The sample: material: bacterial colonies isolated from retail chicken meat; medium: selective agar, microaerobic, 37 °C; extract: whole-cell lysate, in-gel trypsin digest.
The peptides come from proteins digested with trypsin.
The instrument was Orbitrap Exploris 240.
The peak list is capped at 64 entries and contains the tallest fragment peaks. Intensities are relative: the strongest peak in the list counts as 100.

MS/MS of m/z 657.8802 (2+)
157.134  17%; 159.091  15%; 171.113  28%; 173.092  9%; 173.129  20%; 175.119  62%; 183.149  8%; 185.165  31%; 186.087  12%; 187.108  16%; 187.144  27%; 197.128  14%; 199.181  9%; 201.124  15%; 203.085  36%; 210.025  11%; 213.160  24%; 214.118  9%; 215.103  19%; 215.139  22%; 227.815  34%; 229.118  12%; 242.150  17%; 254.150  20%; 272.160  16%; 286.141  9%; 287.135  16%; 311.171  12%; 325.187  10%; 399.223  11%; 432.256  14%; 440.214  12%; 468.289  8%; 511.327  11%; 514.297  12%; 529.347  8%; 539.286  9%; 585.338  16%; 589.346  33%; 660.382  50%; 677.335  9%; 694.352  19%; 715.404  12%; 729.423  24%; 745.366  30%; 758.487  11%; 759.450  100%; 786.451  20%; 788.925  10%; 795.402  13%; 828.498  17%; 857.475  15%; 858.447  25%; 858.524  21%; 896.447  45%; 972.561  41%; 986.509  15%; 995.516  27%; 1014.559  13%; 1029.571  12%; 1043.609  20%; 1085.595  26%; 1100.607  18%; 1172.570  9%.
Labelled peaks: 175.119 -> y1, 589.346 -> y5, 660.382 -> y6, 759.450 -> y7, 858.524 -> y8, 972.561 -> y9, 171.113 -> b2, 272.160 -> b3, 254.150 -> b3-H2O, 325.187 -> b4-H2O, 440.214 -> b5-NH3, 539.286 -> b6-NH3, 287.135 -> int(TAN)
Possible identities:
1. GITANVVAPGFIR (99%)
Formula: C60H99N17O16 | Calculated mass: 1313.7456 Da | Precursor neutral mass: 1313.746 Da
Another precursor seems to contribute: TLATAAALAEAGVR (2+), giving 215.139 -> b2, 715.404 -> y7, 786.451 -> y8, 1029.571 -> y11, 1100.607 -> y12